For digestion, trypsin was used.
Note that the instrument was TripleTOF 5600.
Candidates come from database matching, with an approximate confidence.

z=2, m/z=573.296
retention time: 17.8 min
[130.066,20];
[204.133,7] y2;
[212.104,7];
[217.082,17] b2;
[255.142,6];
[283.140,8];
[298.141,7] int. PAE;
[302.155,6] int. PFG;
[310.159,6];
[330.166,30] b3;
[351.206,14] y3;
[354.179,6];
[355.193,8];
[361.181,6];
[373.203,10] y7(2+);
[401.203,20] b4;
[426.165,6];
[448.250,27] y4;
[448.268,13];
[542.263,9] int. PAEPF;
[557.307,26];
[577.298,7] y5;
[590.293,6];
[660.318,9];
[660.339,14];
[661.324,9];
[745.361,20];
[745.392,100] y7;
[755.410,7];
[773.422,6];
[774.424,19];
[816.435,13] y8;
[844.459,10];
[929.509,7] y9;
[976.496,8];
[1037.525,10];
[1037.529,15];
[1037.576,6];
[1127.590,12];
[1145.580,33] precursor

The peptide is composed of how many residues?
The peptide is 11 residues long.

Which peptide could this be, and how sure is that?
TDLAPAEPFGK
ID confidence: 0.99

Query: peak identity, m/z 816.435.
mz=816.435; ion=y8; description=the last 8 residues (APAEPFGK), charge 1+

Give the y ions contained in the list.
y2, y3, y4, y5, y7, y8 and y9.